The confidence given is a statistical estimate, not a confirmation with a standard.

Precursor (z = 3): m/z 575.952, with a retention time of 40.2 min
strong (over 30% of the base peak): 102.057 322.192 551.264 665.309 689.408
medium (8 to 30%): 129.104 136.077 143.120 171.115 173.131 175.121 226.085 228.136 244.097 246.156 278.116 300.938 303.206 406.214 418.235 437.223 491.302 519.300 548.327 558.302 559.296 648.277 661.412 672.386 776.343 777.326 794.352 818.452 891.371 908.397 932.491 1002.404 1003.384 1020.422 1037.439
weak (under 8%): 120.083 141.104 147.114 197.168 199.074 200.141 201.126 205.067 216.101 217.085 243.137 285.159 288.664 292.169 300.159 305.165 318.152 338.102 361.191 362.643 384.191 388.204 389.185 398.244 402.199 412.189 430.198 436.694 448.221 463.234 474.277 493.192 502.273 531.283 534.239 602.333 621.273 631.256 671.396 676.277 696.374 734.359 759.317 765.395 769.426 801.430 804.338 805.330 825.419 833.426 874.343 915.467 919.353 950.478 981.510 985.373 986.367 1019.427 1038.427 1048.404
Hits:
1. KYNIGIENENNDFR - 99%
Modifications: none | Chemical formula: C74H112N22O26 | Calculated monoisotopic mass: 1724.8118 Da | Bond coverage: 12 of 13 | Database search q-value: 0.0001 | From protein: Phosphatase PAP2 family protein (C122C_0762, A0A9Q3SYH9) | Location: 12-25 | Taxon: Leuconostoc gasicomitatum | Measured neutral mass: 1724.834 Da | Order not fixed by the main ion series: K1-Y2
Fragment ions: immonium E 102.057 | immonium F 120.083 | immonium Y 136.077 | int IG-28 143.120 | int IG 171.115 | y1 175.121 | int NI-28 200.141 | int EN-28 216.101 | int EN-18 226.085 | int NI 228.136 | int IE 243.137 | int EN 244.097 | int YN 278.116 | int NIG 285.159 | b5^2 288.664 | b2 292.169 | int GIE 300.159 | y2-17 305.165 | y2 322.192 | b3-18 388.204 | b3-17 389.185 | int NIGI 398.244 | b3 406.214 | y3 437.223 | int YNIG 448.221 | a4 491.302 | b4-17 502.273 | b4 519.300 | y4-17 534.239 | y4 551.264 | b5-17 559.296 | y5-17 648.277 | a6 661.412 | y5 665.309 | b6-18 671.396 | b6-17 672.386 | b6 689.408 | y6-18 776.343 | y6-17 777.326 | y6 794.352 | b7-17 801.430 | b7 818.452 | y7-17 891.371 | y7 908.397 | b8-17 915.467 | b8 932.491 | y8-18 1019.427 | y8-17 1020.422 | y8 1037.439

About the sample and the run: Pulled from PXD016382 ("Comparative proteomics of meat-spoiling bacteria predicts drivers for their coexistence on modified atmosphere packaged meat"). Proteins were proteolysed with trypsin. The spectra come from Q Exactive HF-X, and fragmentation was by HCD.